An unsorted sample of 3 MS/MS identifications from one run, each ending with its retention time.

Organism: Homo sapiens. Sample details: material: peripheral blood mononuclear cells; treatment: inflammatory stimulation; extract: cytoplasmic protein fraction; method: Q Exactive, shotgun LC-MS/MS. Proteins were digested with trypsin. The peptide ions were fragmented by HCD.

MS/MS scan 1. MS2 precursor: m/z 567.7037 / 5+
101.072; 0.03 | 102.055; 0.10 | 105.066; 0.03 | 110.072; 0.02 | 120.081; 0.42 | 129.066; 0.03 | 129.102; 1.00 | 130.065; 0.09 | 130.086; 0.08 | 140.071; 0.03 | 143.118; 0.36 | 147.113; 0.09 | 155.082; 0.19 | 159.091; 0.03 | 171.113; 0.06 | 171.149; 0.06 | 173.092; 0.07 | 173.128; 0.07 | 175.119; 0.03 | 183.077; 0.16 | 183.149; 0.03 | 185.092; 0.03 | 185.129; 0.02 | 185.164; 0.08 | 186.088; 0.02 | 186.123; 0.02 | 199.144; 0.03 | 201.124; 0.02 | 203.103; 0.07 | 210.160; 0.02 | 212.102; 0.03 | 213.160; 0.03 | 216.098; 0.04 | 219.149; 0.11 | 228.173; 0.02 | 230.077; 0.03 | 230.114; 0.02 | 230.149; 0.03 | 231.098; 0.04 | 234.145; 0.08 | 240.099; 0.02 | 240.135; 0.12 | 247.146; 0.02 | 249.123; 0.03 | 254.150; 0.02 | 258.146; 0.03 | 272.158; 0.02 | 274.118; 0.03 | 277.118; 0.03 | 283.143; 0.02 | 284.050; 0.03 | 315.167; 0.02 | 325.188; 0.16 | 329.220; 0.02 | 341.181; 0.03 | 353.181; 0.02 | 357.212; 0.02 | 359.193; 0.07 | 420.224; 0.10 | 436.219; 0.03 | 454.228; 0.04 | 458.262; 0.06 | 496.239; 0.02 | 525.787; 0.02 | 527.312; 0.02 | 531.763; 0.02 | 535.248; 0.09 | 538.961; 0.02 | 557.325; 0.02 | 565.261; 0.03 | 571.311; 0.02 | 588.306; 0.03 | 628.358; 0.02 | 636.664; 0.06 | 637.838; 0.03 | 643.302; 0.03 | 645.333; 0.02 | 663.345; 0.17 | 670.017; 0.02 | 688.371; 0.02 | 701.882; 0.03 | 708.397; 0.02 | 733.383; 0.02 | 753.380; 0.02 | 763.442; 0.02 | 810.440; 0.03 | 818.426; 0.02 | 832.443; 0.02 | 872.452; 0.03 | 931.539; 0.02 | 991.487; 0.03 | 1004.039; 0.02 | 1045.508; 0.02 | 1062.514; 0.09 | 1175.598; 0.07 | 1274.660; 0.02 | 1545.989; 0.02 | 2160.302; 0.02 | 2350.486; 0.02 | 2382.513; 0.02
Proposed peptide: EAGITEKVVFEQTKVIADNVKDWSK
Confidence: very high
Fragment ions: 147.113: y1 | 234.145: y2 | 420.224: y3 | 535.248: y4 | 663.345: y5 | 991.487: y8 | 496.239: y8 2+ | 1062.514: y9 | 531.763: y9 2+ | 1175.598: y10 | 588.306: y10 2+ | 1274.660: y11 | 637.838: y11 2+ | 701.882: y12 2+ | 636.664: y16 3+ | 1004.039: y17 2+ | 129.102: y1-H2O | 130.086: y1-NH3 | 645.333: y5-H2O | 1045.508: y9-NH3 | 872.452: y15-NH3 2+ | 183.077: b2-H2O | 240.099: b3-H2O | 353.181: b4-H2O | 454.228: b5-H2O | 810.440: b8-H2O | 102.055: a1 | 173.092: a2 | 230.114: a3 | 254.150: internal-GIT-H2O | 272.158: internal-GIT | 329.220: internal-TKV | 341.181: internal-TEK-H2O | 357.212: internal-EKV | 359.193: internal-TEK | 458.262: internal-TEKV | 101.072: imm. Q | 120.081: imm. F | 159.091: imm. W
RT: 182.5 min

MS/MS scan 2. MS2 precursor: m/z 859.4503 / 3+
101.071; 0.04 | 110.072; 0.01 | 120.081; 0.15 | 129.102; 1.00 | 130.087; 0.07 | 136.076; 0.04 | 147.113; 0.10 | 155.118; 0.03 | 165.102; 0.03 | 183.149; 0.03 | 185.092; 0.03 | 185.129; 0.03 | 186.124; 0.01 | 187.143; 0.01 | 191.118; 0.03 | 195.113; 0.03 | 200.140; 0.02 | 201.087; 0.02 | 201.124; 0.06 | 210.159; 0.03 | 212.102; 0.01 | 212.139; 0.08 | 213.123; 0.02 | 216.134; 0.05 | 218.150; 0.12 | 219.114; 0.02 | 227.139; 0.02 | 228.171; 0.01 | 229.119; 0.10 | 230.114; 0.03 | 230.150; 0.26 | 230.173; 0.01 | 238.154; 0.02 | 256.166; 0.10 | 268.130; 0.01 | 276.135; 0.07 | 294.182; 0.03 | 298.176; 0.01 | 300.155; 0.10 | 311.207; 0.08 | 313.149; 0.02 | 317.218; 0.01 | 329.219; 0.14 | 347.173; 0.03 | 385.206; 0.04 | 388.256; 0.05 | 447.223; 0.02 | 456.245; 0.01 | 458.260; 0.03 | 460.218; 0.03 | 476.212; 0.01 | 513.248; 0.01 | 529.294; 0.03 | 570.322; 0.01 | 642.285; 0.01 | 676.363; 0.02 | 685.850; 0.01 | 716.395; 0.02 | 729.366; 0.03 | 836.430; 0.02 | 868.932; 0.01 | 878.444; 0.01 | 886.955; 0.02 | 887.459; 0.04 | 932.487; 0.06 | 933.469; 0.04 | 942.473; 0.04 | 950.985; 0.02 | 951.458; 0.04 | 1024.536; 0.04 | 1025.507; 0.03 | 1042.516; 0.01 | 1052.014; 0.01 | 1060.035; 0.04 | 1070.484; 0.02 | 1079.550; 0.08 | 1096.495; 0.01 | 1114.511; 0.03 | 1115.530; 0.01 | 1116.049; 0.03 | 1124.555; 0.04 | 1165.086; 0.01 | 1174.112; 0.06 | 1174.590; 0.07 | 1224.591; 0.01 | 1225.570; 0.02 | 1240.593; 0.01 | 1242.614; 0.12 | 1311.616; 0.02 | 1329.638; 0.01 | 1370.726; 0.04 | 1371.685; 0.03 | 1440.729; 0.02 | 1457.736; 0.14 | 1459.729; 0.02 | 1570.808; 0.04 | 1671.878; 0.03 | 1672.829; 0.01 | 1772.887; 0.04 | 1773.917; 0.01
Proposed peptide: TKVEAFQTTISKYFSERGDAVAK
Confidence: very high
Fragment ions: 147.113: y1 | 218.150: y2 | 317.218: y3 | 388.256: y4 | 716.395: y7 | 932.487: y9 | 1079.550: y10 | 1242.614: y11 | 1370.726: y12 | 685.850: y12 2+ | 1457.736: y13 | 729.366: y13 2+ | 1570.808: y14 | 1671.878: y15 | 836.430: y15 2+ | 1772.887: y16 | 886.955: y16 2+ | 950.985: y17 2+ | 1024.536: y18 2+ | 1060.035: y19 2+ | 1124.555: y20 2+ | 1174.112: y21 2+ | 230.150: b2 | 329.219: b3 | 458.260: b4 | 529.294: b5 | 676.363: b6 | 129.102: y1-H2O | 130.087: y1-NH3 | 200.140: y2-H2O | 201.124: y2-NH3 | 1224.591: y11-H2O | 1225.570: y11-NH3 | 1440.729: y13-NH3 | 878.444: y16-NH3 2+ | 942.473: y17-NH3 2+ | 1116.049: y20-NH3 2+ | 1165.086: y21-H2O 2+ | 212.139: b2-H2O | 213.123: b2-NH3 | 311.207: b3-H2O | 887.459: b8-H2O | 191.118: internal-AF-CO | 201.087: internal-EA | 212.102: internal-QT-H2O | 216.134: internal-SK | 219.114: internal-AF | 228.171: internal-KV | 229.119: internal-VE | 230.114: internal-QT | 276.135: internal-FQ | 300.155: internal-VEA | 347.173: internal-AFQ | 447.223: internal-VEAF | 476.212: internal-EAFQ | 101.071: imm. Q | 120.081: imm. F | 136.076: imm. Y
RT: 135.6 min

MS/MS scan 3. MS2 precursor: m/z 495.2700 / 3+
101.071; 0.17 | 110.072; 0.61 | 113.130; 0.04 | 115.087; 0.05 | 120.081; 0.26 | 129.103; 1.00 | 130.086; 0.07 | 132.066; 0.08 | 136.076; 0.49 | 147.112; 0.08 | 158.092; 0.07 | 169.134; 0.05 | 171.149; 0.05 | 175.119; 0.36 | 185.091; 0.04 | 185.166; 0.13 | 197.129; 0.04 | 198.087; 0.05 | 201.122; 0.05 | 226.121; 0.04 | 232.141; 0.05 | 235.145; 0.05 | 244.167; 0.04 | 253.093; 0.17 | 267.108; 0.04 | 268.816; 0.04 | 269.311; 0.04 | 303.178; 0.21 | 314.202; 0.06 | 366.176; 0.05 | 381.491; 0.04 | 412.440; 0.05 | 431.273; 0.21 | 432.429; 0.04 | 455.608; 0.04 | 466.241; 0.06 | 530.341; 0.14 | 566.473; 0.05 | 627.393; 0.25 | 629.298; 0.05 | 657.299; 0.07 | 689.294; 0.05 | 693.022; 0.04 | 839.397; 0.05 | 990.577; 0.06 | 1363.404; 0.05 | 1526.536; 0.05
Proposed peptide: GAIDHYVTPVKAGR
Confidence: very high
Fragment ions: 175.119: y1 | 232.141: y2 | 303.178: y3 | 431.273: y4 | 530.341: y5 | 627.393: y6 | 314.202: y6 2+ | 990.577: y9 | 657.299: b6 | 158.092: y1-NH3 | 101.071: a2 | 169.134: internal-PV-CO | 197.129: internal-PV | 201.122: internal-VT | 253.093: internal-DH | 366.176: internal-IDH | 110.072: imm. H | 136.076: imm. Y
RT: 36.6 min